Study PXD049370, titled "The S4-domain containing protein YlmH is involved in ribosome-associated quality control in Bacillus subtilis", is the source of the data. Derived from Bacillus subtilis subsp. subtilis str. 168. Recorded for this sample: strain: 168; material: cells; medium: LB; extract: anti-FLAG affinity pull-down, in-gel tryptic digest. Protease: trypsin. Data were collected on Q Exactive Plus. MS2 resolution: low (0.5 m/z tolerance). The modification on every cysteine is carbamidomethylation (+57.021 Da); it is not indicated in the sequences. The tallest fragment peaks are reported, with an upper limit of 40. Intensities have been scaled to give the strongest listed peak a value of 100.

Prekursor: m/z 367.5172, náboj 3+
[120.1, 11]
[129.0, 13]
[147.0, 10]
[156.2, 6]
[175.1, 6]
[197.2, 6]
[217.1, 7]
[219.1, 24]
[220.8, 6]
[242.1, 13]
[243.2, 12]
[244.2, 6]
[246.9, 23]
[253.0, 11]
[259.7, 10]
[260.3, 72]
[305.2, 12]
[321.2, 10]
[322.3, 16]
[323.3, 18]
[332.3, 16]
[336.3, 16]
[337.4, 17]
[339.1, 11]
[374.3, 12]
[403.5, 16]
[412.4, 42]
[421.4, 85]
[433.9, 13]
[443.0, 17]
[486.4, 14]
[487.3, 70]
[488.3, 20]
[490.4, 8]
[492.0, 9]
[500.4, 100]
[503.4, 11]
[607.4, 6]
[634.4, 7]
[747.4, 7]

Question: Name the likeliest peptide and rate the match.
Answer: TDHPFQDLK
ID confidence: 99%
Next best: none

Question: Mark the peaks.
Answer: {"y8 2+": 500.4, "b7 2+": 421.4, "y2": 260.3, "b7-H2O 2+": 412.4, "y7 2+": 443.0, "y1-H2O": 129.0, "y7-H2O 2+": 433.9, "y2-H2O": 242.1, "y6 2+": 374.3, "imm. F": 120.1, "y4": 503.4, "y1": 147.0, "b2": 217.1, "y6": 747.4}

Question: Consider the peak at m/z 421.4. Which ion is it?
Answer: The peak at m/z 421.4 is b7 2+: the first 7 residues (TDHPFQD), charge 2+.

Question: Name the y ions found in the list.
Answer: y1, y2, y4, y6, y7 and y8.